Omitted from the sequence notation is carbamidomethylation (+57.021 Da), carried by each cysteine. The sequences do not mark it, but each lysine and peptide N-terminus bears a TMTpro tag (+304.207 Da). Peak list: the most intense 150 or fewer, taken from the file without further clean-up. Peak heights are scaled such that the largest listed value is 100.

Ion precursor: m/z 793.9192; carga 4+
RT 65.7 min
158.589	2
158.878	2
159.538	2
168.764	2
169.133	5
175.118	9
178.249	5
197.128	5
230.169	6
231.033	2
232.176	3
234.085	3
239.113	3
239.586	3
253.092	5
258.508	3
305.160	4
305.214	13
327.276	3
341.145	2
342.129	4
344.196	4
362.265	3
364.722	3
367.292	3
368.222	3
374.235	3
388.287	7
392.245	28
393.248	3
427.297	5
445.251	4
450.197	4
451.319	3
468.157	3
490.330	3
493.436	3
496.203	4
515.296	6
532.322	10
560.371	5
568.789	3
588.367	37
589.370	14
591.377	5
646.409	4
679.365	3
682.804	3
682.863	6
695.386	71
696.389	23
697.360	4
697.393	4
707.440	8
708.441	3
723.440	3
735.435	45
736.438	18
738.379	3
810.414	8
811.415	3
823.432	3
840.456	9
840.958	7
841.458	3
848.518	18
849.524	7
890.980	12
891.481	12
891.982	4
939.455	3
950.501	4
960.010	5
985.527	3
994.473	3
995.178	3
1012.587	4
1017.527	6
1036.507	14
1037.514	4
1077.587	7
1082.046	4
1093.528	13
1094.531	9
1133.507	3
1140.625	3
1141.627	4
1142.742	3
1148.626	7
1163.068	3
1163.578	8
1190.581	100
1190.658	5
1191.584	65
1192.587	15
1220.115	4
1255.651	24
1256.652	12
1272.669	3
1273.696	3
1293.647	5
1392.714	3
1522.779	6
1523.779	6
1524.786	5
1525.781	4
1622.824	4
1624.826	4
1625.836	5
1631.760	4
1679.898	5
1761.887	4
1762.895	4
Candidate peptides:
- SPVFLYEDHTGKPGPEDYPLFR [almost certain]
Modified residues: only the fixed ones | Molecular formula: C136[13C]14H220N30[15N]4O41 | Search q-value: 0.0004 | Source protein: Collagen alpha-1(V) chain (COL5A1, P20908) | Location: 135-156 | Organism: Homo sapiens | Observed mass: 3171.648 Da
Fragment assignments:
| m/z | ion |
|---|---|
| 175.118 | y1 |
| 532.322 | y4 |
| 695.386 | y5 |
| 810.414 | y6 |
| 939.455 | y7 |
| 1036.507 | y8 |
| 1093.528 | y9 |
| 1190.581 | y10 |
| 1679.898 | y12 |
| 840.456 | y12^2 |
| 890.980 | y13^2 |
| 1163.068 | y17^2 |
| 392.245 | b1 |
| 588.367 | b3 |
| 735.435 | b4 |
| 848.518 | b5 |
| 1140.625 | b7 |
| 1255.651 | b8 |
| 1392.714 | b9 |
| 305.160 | y2-NH3 |
| 515.296 | y4-NH3 |
| 950.501 | y14-H2O^2 |
| 738.379 | b10-H2O^2 |
| 560.371 | a3 |
| 707.440 | a4 |
| 169.133 | int PV-CO |
| 197.128 | int PV |
| 239.113 | int HT |
| 253.092 | int DH |
| 342.129 | int PED |
| 344.196 | int PVF |
| 490.330 | int GK |
| 496.203 | int PGPED |
| 591.377 | int TGK |
| 305.214 | tag ion |
| 393.248 | b1 M+1 |
| 589.370 | b3 M+1 |
| 696.389 | y5 M+1 |
| 697.393 | y5 M+2 |
| 708.441 | a4 M+1 |
| 736.438 | b4 M+1 |
| 811.415 | y6 M+1 |
| 840.958 | y12^2 M+1 |
| 841.458 | y12^2 M+2 |
| 849.524 | b5 M+1 |
| 891.481 | y13^2 M+1 |
| 891.982 | y13^2 M+2 |
| 1037.514 | y8 M+1 |
| 1094.531 | y9 M+1 |
| 1141.627 | b7 M+1 |
| 1163.578 | y17^2 M+1 |
| 1191.584 | y10 M+1 |
| 1192.587 | y10 M+2 |
| 1256.652 | b8 M+1 |

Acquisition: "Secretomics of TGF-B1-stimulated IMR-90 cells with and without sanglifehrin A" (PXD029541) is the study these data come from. The sample material stems from Homo sapiens. Conditions of this sample: strain: IMR-90; material: lung fibroblast culture supernatant (secretome); method: TMT multiplexed, Orbitrap Fusion Lumos; extract: tryptic peptides. Digestion protease: trypsin.